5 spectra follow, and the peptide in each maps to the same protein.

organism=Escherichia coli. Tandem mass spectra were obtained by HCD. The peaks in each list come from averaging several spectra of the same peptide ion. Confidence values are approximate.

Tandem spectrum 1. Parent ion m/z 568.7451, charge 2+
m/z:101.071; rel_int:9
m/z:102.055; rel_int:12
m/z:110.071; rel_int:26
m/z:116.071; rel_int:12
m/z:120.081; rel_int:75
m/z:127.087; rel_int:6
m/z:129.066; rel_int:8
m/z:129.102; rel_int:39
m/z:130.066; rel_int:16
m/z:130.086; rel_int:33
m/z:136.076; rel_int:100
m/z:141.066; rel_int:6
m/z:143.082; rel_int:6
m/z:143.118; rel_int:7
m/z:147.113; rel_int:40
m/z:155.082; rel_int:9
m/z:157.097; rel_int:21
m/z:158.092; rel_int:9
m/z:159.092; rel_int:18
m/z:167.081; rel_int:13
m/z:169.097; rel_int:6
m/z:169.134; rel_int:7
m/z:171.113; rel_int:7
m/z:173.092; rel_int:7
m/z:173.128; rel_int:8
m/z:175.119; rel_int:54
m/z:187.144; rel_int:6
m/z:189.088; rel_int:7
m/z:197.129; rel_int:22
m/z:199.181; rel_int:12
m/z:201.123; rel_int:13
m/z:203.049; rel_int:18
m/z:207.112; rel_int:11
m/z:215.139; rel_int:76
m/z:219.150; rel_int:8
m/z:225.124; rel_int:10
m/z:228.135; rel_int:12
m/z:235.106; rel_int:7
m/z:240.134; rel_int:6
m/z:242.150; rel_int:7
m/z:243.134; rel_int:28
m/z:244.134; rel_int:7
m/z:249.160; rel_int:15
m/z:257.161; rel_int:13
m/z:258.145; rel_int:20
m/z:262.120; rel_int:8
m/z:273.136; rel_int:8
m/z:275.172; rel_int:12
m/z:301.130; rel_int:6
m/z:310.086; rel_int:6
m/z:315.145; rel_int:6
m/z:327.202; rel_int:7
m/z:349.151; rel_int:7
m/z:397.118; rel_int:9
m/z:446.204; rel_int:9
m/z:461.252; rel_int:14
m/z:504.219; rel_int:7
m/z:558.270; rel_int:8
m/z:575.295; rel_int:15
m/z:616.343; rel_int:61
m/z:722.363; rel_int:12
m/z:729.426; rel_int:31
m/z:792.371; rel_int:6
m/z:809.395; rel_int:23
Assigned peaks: 147.113 y1 +K, 275.172 y2 +Q, 461.252 y3 +W, 575.295 y4 +N, 722.363 y5 +F, 809.395 y6 +S, 129.102 y1-H2O, 130.086 y1-NH3, 257.161 y2-H2O, 258.145 y2-NH3, 558.270 y4-NH3, 792.371 y6-NH3, 310.086 b3-H2O, 397.118 b4-H2O, 203.049 a2, 349.151 int SFN, 446.204 int PSFN, 101.071 Q immonium, 120.081 F immonium, 159.092 W immonium
Proposed peptides: {"C[Pyro-carbamidomethyl]SPSFNWQK": "near certain, 99%"}

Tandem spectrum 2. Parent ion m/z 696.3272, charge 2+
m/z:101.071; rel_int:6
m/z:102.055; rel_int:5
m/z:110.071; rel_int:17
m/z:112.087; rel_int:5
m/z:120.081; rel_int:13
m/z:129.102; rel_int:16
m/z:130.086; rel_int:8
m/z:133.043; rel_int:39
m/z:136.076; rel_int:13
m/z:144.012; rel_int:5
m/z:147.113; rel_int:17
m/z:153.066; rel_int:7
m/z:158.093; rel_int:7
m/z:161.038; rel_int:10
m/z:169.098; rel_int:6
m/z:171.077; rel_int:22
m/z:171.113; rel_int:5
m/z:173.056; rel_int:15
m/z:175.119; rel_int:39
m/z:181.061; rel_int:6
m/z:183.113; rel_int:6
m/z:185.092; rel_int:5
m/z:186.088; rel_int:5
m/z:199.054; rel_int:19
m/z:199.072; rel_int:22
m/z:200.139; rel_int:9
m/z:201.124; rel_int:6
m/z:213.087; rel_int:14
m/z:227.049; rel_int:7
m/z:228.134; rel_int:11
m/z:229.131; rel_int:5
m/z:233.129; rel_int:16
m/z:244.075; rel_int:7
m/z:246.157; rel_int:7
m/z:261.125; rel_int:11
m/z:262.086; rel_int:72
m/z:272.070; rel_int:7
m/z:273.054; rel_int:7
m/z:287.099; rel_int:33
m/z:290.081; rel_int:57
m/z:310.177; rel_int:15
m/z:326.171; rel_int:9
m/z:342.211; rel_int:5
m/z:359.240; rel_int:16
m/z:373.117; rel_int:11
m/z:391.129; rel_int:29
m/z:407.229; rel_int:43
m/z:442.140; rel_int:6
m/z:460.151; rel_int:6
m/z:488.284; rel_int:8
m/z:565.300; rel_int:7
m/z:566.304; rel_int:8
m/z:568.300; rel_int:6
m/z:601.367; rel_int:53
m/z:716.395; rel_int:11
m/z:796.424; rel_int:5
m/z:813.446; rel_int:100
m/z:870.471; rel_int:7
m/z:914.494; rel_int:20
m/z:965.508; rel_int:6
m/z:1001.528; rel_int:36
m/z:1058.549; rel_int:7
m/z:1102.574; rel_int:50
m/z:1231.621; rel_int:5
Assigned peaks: 175.119 y1 +R, 246.157 y2 +A, 359.240 y3 +L, 488.284 y4 +E, 601.367 y5 +L, 716.395 y6 +D, 813.446 y7 +P, 407.229 y7^2, 914.494 y8 +T, 1001.528 y9 +S, 1102.574 y10 +T, 1231.621 y11 +E, 290.081 b2 +C[Carbamidomethyl]E, 391.129 b3 +T, 158.093 y1-NH3, 229.131 y2-NH3, 342.211 y3-NH3, 796.424 y7-NH3, 272.070 b2-H2O, 373.117 b3-H2O, 460.151 b4-H2O, 133.043 a1, 262.086 a2, 185.092 int PD-CO, 213.087 int PD, 326.171 int PDL, 568.300 int PDLEL, 102.055 E immonium, 112.087 R-NH3 immonium
Proposed peptides: {"C[Carbamidomethyl]ETSTPDLELAR": "near certain, 99%"}

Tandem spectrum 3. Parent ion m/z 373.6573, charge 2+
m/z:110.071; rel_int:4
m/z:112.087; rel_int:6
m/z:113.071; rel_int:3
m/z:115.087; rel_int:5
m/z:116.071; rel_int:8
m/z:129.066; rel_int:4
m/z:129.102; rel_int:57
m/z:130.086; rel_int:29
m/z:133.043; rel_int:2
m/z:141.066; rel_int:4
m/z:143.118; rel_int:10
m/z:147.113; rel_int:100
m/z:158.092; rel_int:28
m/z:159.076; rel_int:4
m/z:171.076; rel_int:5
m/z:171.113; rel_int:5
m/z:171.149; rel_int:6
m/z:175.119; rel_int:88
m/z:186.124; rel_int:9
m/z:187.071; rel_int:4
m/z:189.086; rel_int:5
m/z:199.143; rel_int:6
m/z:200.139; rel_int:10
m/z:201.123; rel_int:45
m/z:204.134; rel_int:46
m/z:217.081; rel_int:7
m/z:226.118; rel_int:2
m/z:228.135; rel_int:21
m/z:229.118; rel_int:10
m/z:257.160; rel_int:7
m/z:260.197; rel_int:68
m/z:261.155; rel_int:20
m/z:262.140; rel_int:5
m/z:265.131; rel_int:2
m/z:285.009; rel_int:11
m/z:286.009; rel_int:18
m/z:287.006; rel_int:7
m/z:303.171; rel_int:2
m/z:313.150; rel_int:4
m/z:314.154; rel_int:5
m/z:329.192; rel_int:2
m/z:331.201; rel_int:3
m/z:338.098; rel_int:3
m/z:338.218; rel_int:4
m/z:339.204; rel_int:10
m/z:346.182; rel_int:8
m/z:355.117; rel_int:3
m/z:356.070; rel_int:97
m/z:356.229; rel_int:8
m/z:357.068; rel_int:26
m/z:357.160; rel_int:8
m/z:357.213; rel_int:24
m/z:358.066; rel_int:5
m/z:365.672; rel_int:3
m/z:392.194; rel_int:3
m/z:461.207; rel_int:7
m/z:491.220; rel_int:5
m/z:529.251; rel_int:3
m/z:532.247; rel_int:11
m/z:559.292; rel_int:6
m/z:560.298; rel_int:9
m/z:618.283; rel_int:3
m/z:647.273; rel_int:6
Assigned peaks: 147.113 y1 +K, 204.134 y2 +G, 261.155 y3 +G, 392.194 y4 +M, 529.251 y5 +H, 265.131 y5^2, 355.117 b3 +C[Carbamidomethyl]GH, 129.102 y1-H2O, 130.086 y1-NH3, 186.124 y2-H2O, 133.043 a1, 110.071 H immonium
Proposed peptides: {"C[Carbamidomethyl]GHMGGK": "near certain, 99%"}

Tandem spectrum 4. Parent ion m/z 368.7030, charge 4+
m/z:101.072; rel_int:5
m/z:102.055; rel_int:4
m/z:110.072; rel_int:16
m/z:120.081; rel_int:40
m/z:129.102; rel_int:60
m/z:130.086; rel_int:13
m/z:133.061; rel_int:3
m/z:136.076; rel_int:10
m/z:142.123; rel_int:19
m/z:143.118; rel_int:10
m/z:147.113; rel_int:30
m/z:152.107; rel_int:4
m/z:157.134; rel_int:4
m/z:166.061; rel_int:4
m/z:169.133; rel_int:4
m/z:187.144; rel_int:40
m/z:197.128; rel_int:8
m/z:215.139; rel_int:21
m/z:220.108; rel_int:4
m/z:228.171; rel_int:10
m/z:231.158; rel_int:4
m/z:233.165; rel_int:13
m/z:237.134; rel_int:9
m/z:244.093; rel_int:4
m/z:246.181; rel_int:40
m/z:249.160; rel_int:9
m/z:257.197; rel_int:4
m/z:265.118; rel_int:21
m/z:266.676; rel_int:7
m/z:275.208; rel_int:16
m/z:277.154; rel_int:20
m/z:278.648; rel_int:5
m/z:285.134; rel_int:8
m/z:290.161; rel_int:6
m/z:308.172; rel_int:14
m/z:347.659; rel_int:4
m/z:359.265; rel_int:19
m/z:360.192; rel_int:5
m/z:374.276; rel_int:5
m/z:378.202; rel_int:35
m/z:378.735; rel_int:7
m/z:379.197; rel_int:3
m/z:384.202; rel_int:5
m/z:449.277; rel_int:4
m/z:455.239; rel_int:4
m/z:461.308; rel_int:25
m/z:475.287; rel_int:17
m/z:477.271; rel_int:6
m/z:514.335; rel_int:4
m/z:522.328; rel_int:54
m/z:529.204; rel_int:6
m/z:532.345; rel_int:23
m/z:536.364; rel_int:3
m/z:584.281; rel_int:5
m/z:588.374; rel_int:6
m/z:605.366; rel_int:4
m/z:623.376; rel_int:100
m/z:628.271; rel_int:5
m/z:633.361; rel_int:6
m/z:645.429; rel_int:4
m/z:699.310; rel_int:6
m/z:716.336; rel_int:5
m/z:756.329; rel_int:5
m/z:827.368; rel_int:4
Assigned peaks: 147.113 y1 +K, 275.208 y2 +K, 374.276 y3 +V, 461.308 y4 +S, 231.158 y4^2, 532.345 y5 +A, 266.676 y5^2, 645.429 y6 +L, 308.172 b3 +AVH, 455.239 b4 +F, 584.281 b5 +E, 699.310 b6 +D, 827.368 b7 +Q, 129.102 y1-H2O, 130.086 y1-NH3, 257.197 y2-H2O, 514.335 y5-H2O, 378.735 y7-NH3^2, 290.161 b3-H2O, 143.118 a2, 384.202 int VHF, 529.204 int HFED, 101.072 Q immonium, 102.055 E immonium, 110.072 H immonium, 120.081 F immonium
Proposed peptides: {"AVHFEDQLASVKK": "near certain, 99%"}

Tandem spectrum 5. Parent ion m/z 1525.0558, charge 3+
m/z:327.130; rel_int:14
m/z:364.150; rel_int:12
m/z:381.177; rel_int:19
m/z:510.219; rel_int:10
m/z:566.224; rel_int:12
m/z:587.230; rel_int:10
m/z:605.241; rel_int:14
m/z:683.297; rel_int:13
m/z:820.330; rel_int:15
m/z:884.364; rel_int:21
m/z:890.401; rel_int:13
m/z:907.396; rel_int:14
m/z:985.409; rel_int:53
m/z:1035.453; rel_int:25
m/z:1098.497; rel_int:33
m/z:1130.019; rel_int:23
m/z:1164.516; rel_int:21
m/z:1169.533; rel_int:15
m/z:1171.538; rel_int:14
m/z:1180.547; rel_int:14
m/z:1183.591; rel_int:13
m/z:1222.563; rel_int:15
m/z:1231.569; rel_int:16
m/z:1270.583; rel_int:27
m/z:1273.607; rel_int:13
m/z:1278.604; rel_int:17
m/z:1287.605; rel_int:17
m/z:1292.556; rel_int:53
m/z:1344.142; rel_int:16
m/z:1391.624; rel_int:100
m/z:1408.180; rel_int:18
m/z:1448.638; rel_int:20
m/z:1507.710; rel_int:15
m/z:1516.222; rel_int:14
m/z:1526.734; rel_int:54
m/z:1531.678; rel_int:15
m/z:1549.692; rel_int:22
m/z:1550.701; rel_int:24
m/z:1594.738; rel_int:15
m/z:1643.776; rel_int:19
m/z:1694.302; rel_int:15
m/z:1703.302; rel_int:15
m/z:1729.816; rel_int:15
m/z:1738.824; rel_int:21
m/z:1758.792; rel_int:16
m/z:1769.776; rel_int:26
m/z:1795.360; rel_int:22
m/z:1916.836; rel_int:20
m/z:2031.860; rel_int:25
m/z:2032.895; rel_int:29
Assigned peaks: 381.177 y3 +SQF, 510.219 y4 +E, 884.364 y8, 985.409 y9 +T, 1098.497 y10 +L, 1169.533 y11 +A, 1270.583 y12 +T, 1758.792 y18, 683.297 b6, 907.396 b8 +SH, 1035.453 b9 +Q, 1292.556 b11 +QE, 1391.624 b12 +V, 1448.638 b13 +G, 1549.692 b14 +T, 1769.776 b16 +GY, 1916.836 b17 +F, 2031.860 b18 +D, 1130.019 b20^2 +KV, 1180.547 b21^2 +T, 1287.605 b23^2 +TI, 1344.142 b24^2 +I, 1408.180 b25^2 +Q, 364.150 y3-NH3, 566.224 b5-H2O, 1531.678 b14-H2O, 1171.538 b21-H2O^2, 1222.563 b22-NH3^2, 1278.604 b23-H2O^2, 1643.776 b31-NH3^2, 1694.302 b32-NH3^2, 1729.816 b33-NH3^2, 1550.701 b14 iso1, 2032.895 b18 iso1
Proposed peptides: {"DGYTFVSHQQEVGTGYFDKVTTIIQGGTSSVTALTGSTEESQF": "near certain, 99%"}

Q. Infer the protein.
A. Isocitrate lyase (aceA, P0A9G6).

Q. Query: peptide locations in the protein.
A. AVHFEDQLASVKK (182-194), CGHMGGK (195-201), CETSTPDLELAR (288-299), CSPSFNWQK (318-326), DGYTFVSHQQEVGTGYFDKVTTIIQGGTSSVTALTGSTEESQF (392-434).

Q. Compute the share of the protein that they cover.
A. 19%, that is 84 of 434 residues.